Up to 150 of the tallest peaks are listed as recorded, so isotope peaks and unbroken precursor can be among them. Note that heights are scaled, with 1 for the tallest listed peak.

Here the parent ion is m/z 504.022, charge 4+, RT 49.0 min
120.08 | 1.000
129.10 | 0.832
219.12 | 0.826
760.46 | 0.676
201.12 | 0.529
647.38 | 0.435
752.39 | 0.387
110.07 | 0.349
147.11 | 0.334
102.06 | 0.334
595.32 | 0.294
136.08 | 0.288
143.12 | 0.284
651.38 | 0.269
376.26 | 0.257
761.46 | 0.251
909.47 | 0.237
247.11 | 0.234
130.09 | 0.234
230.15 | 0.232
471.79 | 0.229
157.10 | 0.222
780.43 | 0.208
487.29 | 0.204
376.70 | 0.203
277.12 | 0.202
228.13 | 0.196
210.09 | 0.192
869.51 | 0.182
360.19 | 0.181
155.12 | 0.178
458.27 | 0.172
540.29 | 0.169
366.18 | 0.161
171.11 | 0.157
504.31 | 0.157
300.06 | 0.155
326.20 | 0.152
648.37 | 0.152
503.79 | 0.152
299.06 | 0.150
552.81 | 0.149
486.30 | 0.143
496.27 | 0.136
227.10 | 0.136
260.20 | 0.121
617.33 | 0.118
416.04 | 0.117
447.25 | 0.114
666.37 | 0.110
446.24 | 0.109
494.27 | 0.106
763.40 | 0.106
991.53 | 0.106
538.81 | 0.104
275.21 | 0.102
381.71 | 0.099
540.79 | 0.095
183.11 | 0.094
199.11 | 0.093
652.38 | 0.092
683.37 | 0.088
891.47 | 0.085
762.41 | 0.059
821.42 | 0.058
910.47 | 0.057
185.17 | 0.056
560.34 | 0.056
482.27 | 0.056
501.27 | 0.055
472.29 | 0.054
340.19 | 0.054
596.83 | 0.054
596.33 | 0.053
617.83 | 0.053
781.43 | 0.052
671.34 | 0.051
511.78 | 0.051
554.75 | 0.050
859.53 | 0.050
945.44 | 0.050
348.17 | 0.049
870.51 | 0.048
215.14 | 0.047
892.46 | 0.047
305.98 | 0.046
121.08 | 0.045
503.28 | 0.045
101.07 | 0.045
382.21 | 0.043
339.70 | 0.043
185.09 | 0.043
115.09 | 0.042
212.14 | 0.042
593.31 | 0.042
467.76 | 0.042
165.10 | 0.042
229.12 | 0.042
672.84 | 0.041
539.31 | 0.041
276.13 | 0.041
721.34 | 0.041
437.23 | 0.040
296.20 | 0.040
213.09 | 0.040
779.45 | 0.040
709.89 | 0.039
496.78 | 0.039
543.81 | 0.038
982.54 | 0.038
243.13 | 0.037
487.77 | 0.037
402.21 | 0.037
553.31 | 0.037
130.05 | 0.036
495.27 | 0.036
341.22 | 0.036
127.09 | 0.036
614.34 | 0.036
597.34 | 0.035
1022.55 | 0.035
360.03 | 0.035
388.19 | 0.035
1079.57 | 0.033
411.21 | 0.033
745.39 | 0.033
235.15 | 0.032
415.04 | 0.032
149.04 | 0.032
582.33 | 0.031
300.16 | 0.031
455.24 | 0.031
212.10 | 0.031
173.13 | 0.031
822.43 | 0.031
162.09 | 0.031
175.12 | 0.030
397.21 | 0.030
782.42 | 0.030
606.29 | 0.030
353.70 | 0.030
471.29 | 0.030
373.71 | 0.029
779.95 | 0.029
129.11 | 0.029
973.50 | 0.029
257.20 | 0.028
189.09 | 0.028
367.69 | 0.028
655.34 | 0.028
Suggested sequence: DLHKTPELGLEEFQTKK
Estimated probability: 0.99
Elemental formula: C90H145N23O29 | Calculated mass: 2012.0579 Da | Bond coverage: 13 of 16 | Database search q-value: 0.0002 | From protein: Peptidase, M20D family (CD630_13980, Q18BR9) | Protein positions: 24-40 | Species: Clostridioides difficile | Residues whose order the peaks leave open: D1-L2, P6-E7, F13-Q14
Identified fragments: [(120.08, "imm(F)"), (129.10, "y1-H2O"), (201.12, "a2"), (110.07, "imm(H)"), (147.11, "y1"), (102.06, "imm(E)"), (595.32, "b5"), (143.12, "internal LG-CO"), (651.38, "y5"), (376.26, "y3"), (909.47, "y7"), (130.09, "y1-NH3"), (230.15, "internal KT"), (780.43, "y6"), (487.29, "y4-NH3"), (277.12, "internal EF"), (540.29, "y9(2+)"), (366.18, "b3"), (171.11, "internal LG"), (326.20, "y5(2+)"), (552.81, "b10(2+)"), (486.30, "y4-H2O"), (496.27, "b9(2+)"), (227.10, "internal PE"), (617.33, "b11(2+)"), (446.24, "y7-H2O(2+)"), (494.27, "b4"), (763.40, "y6-NH3"), (991.53, "b9"), (275.21, "y2"), (381.71, "y6-H2O(2+)"), (540.79, "y9(2+) iso1"), (199.11, "b5(3+)"), (652.38, "y5 iso1"), (891.47, "y7-H2O"), (762.41, "y6-H2O"), (821.42, "b7"), (910.47, "y7 iso1"), (596.83, "y10(2+)"), (596.33, "b5 iso1"), (617.83, "b11(2+) iso1"), (781.43, "y6 iso1"), (511.78, "y8(2+)"), (348.17, "b3-H2O"), (215.14, "internal EL-CO"), (121.08, "imm(F) iso1"), (101.07, "imm(Q)"), (382.21, "y6-H2O(2+) iso1"), (212.14, "internal KT-H2O"), (467.76, "b8(2+)"), (229.12, "b2"), (672.84, "b12-H2O(2+)"), (276.13, "internal FQ"), (709.89, "y12(2+)"), (543.81, "b10-H2O(2+)"), (243.13, "internal EL"), (402.21, "b7-H2O(2+)"), (553.31, "b10(2+) iso1"), (495.27, "b4 iso1"), (597.34, "y10(2+) iso1"), (1022.55, "y8"), (1079.57, "y9"), (411.21, "b7(2+)"), (300.16, "internal ELG"), (455.24, "y7(2+)"), (397.21, "internal PELG"), (973.50, "b9-H2O"), (257.20, "y2-H2O")]
Probable co-eluting peptide: M[Oxidation]VISSNVLK (2+, m/z 503.78): b2 247.11, y2 260.20, b3 360.19, y5 560.34, y6 647.38, y7 760.46, y8 859.53

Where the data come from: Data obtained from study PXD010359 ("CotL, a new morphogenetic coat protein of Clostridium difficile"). Organism: Clostridioides difficile 630. Experimental condition: strain: 630; material: spores; extract: total spore proteins, urea 8 M. Proteolysis was carried out with trypsin. The spectra come from Q Exactive HF, and fragmentation was by HCD.